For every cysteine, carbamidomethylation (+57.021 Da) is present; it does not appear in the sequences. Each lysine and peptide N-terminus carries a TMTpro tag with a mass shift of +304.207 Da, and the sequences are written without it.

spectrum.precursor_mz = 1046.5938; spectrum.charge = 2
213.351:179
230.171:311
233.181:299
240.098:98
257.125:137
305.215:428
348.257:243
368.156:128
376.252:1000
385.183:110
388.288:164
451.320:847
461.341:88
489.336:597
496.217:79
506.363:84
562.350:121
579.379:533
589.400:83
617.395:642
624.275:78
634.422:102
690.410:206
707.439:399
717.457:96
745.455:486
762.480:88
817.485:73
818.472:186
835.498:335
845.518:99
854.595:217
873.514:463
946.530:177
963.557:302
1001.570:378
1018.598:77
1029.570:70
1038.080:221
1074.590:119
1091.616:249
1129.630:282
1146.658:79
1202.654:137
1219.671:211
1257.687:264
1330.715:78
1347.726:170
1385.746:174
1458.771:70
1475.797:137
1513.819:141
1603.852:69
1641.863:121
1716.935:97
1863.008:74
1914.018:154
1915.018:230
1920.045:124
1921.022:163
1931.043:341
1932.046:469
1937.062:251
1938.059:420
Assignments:
257.125: QQ internal
305.215: whole tag
348.257: a1
376.252: b1
385.183: QQQ internal
451.320: y1
461.341: a2
489.336: b2
562.350: y2-NH3
579.379: y2
589.400: a3
617.395: b3
690.410: y3-NH3
707.439: y3
717.457: a4
745.455: b4
817.485: y4-H2O
818.472: y4-NH3
835.498: y4
845.518: a5
873.514: b5
946.530: y5-NH3
963.557: y5
1001.570: b6
1038.080: precursor-NH3²⁺
1074.590: y6-NH3
1091.616: y6
1129.630: b7
1202.654: y7-NH3
1219.671: y7
1257.687: b8
1330.715: y8-NH3
1347.726: y8
1385.746: b9
1458.771: y9-NH3
1475.797: y9
1513.819: b10
1603.852: y10
1641.863: b11
1716.935: y11
What it could be:
1) ALQQQQQQQQQK 99%
Calculated monoisotopic mass: 2091.1682 Da
Matched intensity: 71%
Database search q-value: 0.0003
From protein: GRB10-interacting GYF protein 2 (GIGYF2, Q6Y7W6)
Order not fixed by the main ion series: none

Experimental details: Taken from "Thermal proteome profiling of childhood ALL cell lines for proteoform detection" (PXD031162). Source species: Homo sapiens. Sample details: material: cells; health: childhood B cell precursor acute lymphoblastic leukemia; extract: soluble protein after heat treatment; fraction: 57. Proteolysis was carried out with trypsin. The instrument in this experiment was Q Exactive HF; ions were fragmented by HCD.